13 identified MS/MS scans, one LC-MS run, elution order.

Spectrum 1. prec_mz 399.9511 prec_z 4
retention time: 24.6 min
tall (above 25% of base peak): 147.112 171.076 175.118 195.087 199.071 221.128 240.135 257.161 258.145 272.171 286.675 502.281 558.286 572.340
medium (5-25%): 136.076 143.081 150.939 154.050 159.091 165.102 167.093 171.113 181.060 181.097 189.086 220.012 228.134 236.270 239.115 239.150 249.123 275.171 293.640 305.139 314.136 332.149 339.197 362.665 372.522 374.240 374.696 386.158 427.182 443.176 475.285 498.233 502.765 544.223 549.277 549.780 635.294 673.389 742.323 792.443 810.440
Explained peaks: 147.11 y1, 275.17 y2, 374.24 y3, 475.29 y4, 572.34 y5, 286.68 y5++, 673.39 y6, 810.44 y7, 502.77 y9++, 257.16 y2-H2O, 258.15 y2-NH3, 792.44 y7-H2O, 558.29 y10-NH3++, 199.07 b2-H2O, 189.09 a2, 332.15 GHH internal
Best hit: ESTFQGHHTPTVQK
Estimated probability: 99%
Molecular formula: C69H105N21O23

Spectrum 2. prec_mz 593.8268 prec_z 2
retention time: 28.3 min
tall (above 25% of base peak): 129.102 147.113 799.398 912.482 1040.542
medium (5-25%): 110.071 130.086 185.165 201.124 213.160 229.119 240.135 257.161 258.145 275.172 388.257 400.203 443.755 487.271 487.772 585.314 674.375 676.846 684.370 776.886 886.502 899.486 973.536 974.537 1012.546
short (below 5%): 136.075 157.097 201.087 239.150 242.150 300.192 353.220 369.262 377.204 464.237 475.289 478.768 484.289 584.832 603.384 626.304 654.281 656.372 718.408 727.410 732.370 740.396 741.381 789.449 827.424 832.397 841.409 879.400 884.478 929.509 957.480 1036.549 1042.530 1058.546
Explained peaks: 147.11 y1, 275.17 y2, 388.26 y3, 213.16 b2, 369.26 b3, 484.29 b4, 684.37 b6, 799.40 b7, 400.20 b7++, 912.48 b8, 1040.54 b9, 129.10 y1-H2O, 130.09 y1-NH3, 257.16 y2-H2O, 258.15 y2-NH3, 185.17 a2, 656.37 a6, 1012.55 a9, 585.31 precursor-NH3++, 201.09 AE internal, 201.12 DL-CO internal, 229.12 DL internal, 242.15 LQ internal
Best hit: VLRDAEDLQK
Estimated probability: 99%
Molecular formula: C50H87N15O18
Likely interfering peptide: VLSPADKTNIK (2+), giving 300.19 b3, 475.29 y4, 603.38 y5, 718.41 y6, 789.45 y7, 886.50 y8, 973.54 y9

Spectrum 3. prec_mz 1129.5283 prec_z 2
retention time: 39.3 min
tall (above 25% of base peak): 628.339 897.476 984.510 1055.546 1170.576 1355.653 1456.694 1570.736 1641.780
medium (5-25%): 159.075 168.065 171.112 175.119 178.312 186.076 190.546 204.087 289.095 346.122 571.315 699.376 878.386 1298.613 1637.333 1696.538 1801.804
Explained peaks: 175.12 y1, 571.32 y5, 628.34 y6, 699.38 y7, 897.48 y9, 984.51 y10, 1055.55 y11, 1170.58 y12, 1298.61 y13, 1355.65 y14, 1456.69 y15, 1570.74 y16, 1641.78 y17, 1801.80 y18, 171.11 b2, 159.08 AS internal, 289.10 QC(cam) internal
Best hit: GLASQC(cam)ANTGQDASPTAGPEAVR
Estimated probability: 99%
Molecular formula: C90H148N30O36S

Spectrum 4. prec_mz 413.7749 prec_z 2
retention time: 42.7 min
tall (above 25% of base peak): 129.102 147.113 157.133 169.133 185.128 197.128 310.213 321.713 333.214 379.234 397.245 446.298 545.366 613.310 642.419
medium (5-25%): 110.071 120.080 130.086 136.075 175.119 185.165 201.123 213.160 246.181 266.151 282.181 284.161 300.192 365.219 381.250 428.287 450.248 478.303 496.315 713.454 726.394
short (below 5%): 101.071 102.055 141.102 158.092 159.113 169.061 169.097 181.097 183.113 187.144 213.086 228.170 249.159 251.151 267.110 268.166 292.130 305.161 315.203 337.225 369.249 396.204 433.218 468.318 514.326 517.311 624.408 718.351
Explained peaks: 147.11 y1, 246.18 y2, 333.21 y3, 446.30 y4, 545.37 y5, 642.42 y6, 321.71 y6++, 713.45 y7, 185.13 b2, 282.18 b3, 381.25 b4, 129.10 y1-H2O, 130.09 y1-NH3, 228.17 y2-H2O, 315.20 y3-H2O, 428.29 y4-H2O, 624.41 y6-H2O, 157.13 a2, 141.10 AP-CO internal, 169.10 AP internal, 169.13 PV-CO internal, 183.11 LS-H2O internal, 185.17 VL-CO internal, 197.13 PV internal, 201.12 LS internal, 213.16 VL internal, 268.17 APV internal, 300.19 VLS internal, 310.21 PVL internal, 397.25 PVLS internal, 496.32 PVLSV internal
Best hit: LAPVLSVK
Estimated probability: 99%
Molecular formula: C39H71N9O10

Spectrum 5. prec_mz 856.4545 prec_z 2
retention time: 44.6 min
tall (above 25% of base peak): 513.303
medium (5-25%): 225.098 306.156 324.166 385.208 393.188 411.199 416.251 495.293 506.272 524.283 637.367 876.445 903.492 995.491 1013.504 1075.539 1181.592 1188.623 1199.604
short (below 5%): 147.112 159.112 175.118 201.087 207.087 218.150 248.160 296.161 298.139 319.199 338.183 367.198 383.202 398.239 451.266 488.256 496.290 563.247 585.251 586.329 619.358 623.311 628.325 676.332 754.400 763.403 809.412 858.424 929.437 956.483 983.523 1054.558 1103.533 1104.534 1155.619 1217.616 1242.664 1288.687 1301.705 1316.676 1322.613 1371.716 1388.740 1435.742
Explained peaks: 147.11 y1, 218.15 y2, 319.20 y3, 416.25 y4, 513.30 y5, 628.33 y6, 903.49 y8, 1075.54 y10, 1188.62 y11, 1301.71 y12, 1388.74 y13, 763.40 y14++, 324.17 b3, 411.20 b4, 524.28 b5, 637.37 b6, 809.41 b8, 956.48 b9, 1199.60 b11, 398.24 y4-H2O, 495.29 y5-H2O, 1371.72 y13-NH3, 754.40 y14-H2O++, 306.16 b3-H2O, 393.19 b4-H2O, 506.27 b5-H2O, 619.36 b6-H2O, 1181.59 b11-H2O, 159.11 a2, 383.20 a4, 496.29 a5, 207.09 HS-H2O internal, 225.10 HS internal, 296.16 PPT internal, 338.18 HSL internal, 367.20 PPTA internal, 451.27 HSLI internal
Best hit: SVHSLIGDFKDPPTAK
Estimated probability: 99%
Molecular formula: C77H122N20O24

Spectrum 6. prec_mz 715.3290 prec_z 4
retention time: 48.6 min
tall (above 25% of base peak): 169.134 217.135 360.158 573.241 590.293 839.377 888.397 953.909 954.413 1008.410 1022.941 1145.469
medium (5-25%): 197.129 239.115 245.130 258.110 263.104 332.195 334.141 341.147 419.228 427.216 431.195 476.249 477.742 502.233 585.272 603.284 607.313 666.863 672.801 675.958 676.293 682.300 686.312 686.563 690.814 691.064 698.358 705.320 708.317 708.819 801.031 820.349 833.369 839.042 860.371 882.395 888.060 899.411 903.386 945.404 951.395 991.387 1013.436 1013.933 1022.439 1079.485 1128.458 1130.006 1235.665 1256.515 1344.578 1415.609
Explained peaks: 332.20 y3, 419.23 y4, 476.25 y5, 590.29 y6, 705.32 y7, 820.35 y8, 951.40 y9, 1008.41 y10, 1145.47 y11, 573.24 y11++, 1344.58 y13, 1415.61 y14, 903.39 y18++, 953.91 y19++, 1022.44 y20++, 839.04 y25+++, 888.06 y26+++, 197.13 b2, 991.39 y10-NH3, 1256.52 y12-NH3, 945.40 y19-NH3++, 1013.44 y20-H2O++, 1013.93 y20-NH3++, 169.13 a2, 217.14 PF-CO internal, 239.12 HT internal, 245.13 PF internal, 258.11 DAA internal, 263.10 FD internal, 334.14 FDA internal, 360.16 PFD internal, 431.20 PFDA internal, 502.23 PFDAA internal, 603.28 PFDAAT internal, 839.38 y25+++ 13C, 954.41 y19++ 13C, 1022.94 y20++ 13C
Best hit: VPFDAATLHTSTAMAAQHGMDDNGSGQK
Estimated probability: 99%
Molecular formula: C118H184N36O43S2

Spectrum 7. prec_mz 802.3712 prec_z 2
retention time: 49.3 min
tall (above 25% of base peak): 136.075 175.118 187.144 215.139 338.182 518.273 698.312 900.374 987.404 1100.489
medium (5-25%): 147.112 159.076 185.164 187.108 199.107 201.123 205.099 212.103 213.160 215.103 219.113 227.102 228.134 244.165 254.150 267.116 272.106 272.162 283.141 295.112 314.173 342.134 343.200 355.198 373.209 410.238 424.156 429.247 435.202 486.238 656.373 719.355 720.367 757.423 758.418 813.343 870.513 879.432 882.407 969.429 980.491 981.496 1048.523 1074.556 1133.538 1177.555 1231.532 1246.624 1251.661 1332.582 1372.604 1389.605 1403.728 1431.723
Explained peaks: 175.12 y1, 338.18 y2, 698.31 y6, 813.34 y7, 900.37 y8, 987.40 y9, 1100.49 y10, 1231.53 y11, 1332.58 y12, 1389.61 y13, 215.14 b2, 272.16 b3, 373.21 b4, 435.20 y3-H2O, 254.15 b3-H2O, 355.20 b4-H2O, 486.24 b5-H2O, 187.14 a2, 244.17 a3, 159.08 GT internal, 201.12 IS internal, 136.08 imm. Y
Best hit: TLGTMISSDTSGDYR
Estimated probability: 99%
Molecular formula: C65H106N18O27S

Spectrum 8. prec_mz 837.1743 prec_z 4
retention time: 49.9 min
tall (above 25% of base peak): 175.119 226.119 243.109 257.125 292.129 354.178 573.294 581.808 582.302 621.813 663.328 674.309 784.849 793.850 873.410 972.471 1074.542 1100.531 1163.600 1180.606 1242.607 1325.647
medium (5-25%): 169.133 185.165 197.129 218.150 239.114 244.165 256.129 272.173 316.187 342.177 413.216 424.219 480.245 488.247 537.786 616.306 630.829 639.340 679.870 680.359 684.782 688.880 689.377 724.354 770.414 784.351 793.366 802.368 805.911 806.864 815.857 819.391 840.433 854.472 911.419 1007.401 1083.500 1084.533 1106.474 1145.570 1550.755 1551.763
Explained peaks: 424.22 y4, 674.31 y6, 802.37 y7, 873.41 y8, 972.47 y9, 1100.53 y10, 1325.65 y12, 663.33 y12++, 1550.76 y14, 257.13 b2, 854.47 b7, 1180.61 b11, 639.34 b12++, 688.88 b13++, 770.41 b14++, 784.35 y7-H2O, 1083.50 y10-NH3, 1074.54 y19-H2O++, 239.11 b2-H2O, 724.35 b6-NH3, 1163.60 b11-NH3, 581.81 b11-H2O++, 582.30 b11-NH3++, 630.83 b12-NH3++, 679.87 b13-H2O++, 680.36 b13-NH3++, 169.13 PV-CO internal, 197.13 PV internal, 226.12 QP internal, 256.13 PAS internal, 292.13 YQ internal, 354.18 QQP internal, 488.25 PVYQ internal, 616.31 PVYQQ internal, 689.38 b13++ 13C, 1551.76 y14 13C
Best hit: QQLPHHIPASAPVYQQPQPQQVAQSYGGYK
Estimated probability: 90%
Molecular formula: C151H225N43O44

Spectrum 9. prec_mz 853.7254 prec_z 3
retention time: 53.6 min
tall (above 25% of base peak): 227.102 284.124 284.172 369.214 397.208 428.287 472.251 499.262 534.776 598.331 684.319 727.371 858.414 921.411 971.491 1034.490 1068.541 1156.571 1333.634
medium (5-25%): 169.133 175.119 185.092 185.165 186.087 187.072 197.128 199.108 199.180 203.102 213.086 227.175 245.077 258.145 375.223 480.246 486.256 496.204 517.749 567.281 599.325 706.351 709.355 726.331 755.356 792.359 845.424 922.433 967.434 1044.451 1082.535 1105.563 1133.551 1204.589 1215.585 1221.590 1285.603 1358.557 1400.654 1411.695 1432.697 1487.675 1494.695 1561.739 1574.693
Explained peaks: 284.17 y2, 499.26 y5, 598.33 y6, 727.37 y7, 858.41 y8, 971.49 y9, 486.26 y9++, 1156.57 y11, 1285.60 y12, 1400.65 y13, 1487.68 y14, 1574.69 y15, 709.36 y7-H2O, 1082.54 y10-NH3, 213.09 b2-H2O, 496.20 b5-H2O, 967.43 b10-H2O, 203.10 a2, 284.12 PEG internal, 397.21 PEGL internal
Best hit: ETPEGLTGEASSDEGQLMEVGSAHK
Estimated probability: 90%
Molecular formula: C104H167N29O44S

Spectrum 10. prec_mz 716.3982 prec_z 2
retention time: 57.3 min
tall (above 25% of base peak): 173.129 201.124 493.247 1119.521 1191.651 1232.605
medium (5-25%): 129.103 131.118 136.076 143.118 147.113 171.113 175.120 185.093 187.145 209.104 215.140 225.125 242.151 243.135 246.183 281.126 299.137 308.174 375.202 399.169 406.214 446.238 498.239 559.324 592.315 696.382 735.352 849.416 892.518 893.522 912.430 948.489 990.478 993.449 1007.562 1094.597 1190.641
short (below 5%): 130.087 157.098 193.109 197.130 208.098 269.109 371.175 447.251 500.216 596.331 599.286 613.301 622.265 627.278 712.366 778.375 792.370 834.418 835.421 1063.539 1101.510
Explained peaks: 147.11 y1, 892.52 y8, 1190.64 y11, 242.15 b2, 129.10 y1-H2O, 130.09 y1-NH3, 225.13 b2-NH3
Best hit: IQPSNPSFTLSLK
Estimated probability: 90%
Molecular formula: C65H106N16O20

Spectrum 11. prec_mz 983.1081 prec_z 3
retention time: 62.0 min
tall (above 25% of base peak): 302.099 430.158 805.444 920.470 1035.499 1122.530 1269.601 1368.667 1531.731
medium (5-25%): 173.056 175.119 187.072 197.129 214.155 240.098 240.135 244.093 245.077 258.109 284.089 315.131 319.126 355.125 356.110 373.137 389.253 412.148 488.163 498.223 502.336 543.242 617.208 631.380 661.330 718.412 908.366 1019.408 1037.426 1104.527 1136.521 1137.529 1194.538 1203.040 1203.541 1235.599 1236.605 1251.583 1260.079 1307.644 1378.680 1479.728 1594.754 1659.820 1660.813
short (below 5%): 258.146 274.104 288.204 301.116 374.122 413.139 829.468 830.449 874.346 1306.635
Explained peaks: 175.12 y1, 288.20 y2, 389.25 y3, 502.34 y4, 631.38 y5, 718.41 y6, 805.44 y7, 920.47 y8, 1035.50 y9, 1122.53 y10, 1269.60 y11, 1368.67 y12, 1531.73 y13, 1659.82 y14, 1203.04 y20++, 173.06 b2, 302.10 b3, 430.16 b4, 543.24 b5, 1104.53 y10-H2O, 1251.58 y11-H2O, 284.09 b3-H2O, 412.15 b4-H2O, 274.10 a3, 187.07 GE internal, 240.10 EQ-H2O internal, 240.14 EK-H2O internal, 244.09 EN internal, 245.08 ED internal, 258.11 EQ internal, 258.15 EK internal, 315.13 GEQ internal, 355.13 ENE-H2O internal, 356.11 EED-H2O internal, 373.14 ENE internal, 374.12 EED internal, 488.16 NEED internal, 1203.54 y20++ 13C, 1660.81 y14 13C
Best hit: DGEQIENEEDEKYVFSDDSSELTIR
Estimated probability: 99%
Molecular formula: C123H187N31O53

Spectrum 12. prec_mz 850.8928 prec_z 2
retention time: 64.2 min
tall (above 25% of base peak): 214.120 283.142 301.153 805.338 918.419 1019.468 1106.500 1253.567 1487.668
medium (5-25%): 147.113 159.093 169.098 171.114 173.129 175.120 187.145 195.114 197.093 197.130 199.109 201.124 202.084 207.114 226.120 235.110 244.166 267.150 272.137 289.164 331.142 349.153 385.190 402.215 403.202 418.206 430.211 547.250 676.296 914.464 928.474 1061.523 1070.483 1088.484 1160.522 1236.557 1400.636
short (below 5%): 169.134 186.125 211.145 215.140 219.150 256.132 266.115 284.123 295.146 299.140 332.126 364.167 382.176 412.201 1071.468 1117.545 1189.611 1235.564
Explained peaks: 175.12 y1, 289.16 y2, 418.21 y3, 547.25 y4, 676.30 y5, 805.34 y6, 918.42 y7, 1019.47 y8, 1106.50 y9, 1253.57 y10, 1400.64 y11, 1487.67 y12, 214.12 b2, 301.15 b3, 272.14 y2-NH3, 1088.48 y9-H2O, 1235.56 y10-H2O, 1236.56 y10-NH3, 197.09 b2-NH3, 283.14 b3-H2O, 284.12 b3-NH3, 430.21 b4-H2O, 186.13 a2, 187.15 TL-CO internal, 197.13 TL-H2O internal, 202.08 NS internal, 207.11 SF-CO internal, 215.14 TL internal, 235.11 SF internal, 267.15 FF-CO internal, 295.15 FF internal, 331.14 NSF-H2O internal, 349.15 NSF internal, 364.17 SFF-H2O internal, 382.18 SFF internal
Best hit: VNSFFSTLEEEENR
Estimated probability: 99%
Molecular formula: C73H109N19O28

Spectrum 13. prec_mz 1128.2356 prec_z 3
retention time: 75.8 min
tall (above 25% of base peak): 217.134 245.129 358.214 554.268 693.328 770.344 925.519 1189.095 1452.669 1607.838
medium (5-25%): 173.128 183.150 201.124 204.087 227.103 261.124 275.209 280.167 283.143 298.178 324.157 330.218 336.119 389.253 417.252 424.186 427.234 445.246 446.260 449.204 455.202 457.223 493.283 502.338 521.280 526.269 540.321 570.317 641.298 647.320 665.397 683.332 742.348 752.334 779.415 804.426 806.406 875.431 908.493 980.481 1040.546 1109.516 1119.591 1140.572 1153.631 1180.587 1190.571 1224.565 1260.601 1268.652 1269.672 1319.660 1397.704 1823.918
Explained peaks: 275.21 y2, 389.25 y3, 502.34 y4, 665.40 y5, 925.52 y7, 1040.55 y8, 1153.63 y9, 1268.65 y10, 1397.70 y11, 1607.84 y13, 804.43 y13++, 1823.92 y15, 1140.57 y19++, 1189.10 y20++, 201.12 b2, 298.18 b3, 445.25 b4, 908.49 y7-NH3, 1180.59 y20-NH3++, 280.17 b3-H2O, 427.23 b4-H2O, 540.32 b5-H2O, 875.43 b8-H2O, 173.13 a2, 417.25 a4, 217.13 PF-CO internal, 227.10 PE internal, 245.13 PF internal, 261.12 PY internal, 324.16 PPE internal, 336.12 YGD internal, 358.21 LPF internal, 424.19 PYY internal, 449.20 IYGD internal, 521.28 PFIY internal, 554.27 YYIN internal, 641.30 PPEMVS internal, 683.33 PLEDLD internal, 693.33 PFIYGD internal, 779.42 PYYINK internal
Best hit: SLPFIYGDIPPEMVSEPLEDLDPYYINKK
Estimated probability: 99%
Molecular formula: C158H236N32O48S

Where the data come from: Origin (species): Zalophus californianus. Proteomics of cerebrospinal fluid from stranded California sea lions to find candidate biomarkers of domoic acid toxicosis. Animals were grouped as acute toxicosis (n=8), chronic toxicosis (n=19) or no toxicosis (n=13), with 40 post-mortem CSF samples analysed label-free. Peptides were produced with trypsin as the protease. What were the spectra measured on? Orbitrap Fusion Lumos.